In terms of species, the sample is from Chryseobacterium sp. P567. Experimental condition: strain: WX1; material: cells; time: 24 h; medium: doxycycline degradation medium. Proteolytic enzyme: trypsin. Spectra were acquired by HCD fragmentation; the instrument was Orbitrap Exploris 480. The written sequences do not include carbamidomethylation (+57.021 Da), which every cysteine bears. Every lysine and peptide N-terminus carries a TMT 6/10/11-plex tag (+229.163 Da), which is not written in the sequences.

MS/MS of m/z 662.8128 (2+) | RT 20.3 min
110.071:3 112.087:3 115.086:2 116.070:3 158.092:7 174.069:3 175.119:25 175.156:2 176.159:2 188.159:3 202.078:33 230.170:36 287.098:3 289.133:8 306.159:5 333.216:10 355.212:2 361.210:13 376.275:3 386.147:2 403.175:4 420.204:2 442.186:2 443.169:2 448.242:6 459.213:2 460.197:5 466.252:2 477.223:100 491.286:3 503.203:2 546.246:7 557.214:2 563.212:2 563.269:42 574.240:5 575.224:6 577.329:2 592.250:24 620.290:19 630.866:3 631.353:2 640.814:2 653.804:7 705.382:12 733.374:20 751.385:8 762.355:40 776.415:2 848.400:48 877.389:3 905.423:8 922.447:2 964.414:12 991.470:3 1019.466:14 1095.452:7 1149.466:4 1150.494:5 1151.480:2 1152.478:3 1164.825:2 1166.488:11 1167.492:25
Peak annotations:
175.119,y1
306.159,y2
420.204,y3
477.223,y4
592.250,y5
762.355,y7
877.389,y8
964.414,y9
361.210,b1
448.242,b2
563.269,b3
620.290,b4
733.374,b5
848.400,b6
905.423,b7
1019.466,b8
158.092,y1-NH3
289.133,y2-NH3
403.175,y3-NH3
459.213,y4-H2O
460.197,y4-NH3
575.224,y5-NH3
333.216,a1
705.382,a5
991.470,a8
653.804,parent-H2O 2+
287.098,N(deam)GN internal
112.087,R-NH3 immonium
230.170,cleaved tag
Peptide: MSDGLN(deam)GNMR (0.99)
Modifications: deamidation on N6; Precursor mass error: -0.3 ppm; Bonds covered: 9 of 9; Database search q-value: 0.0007; Order not shown by the fragments: none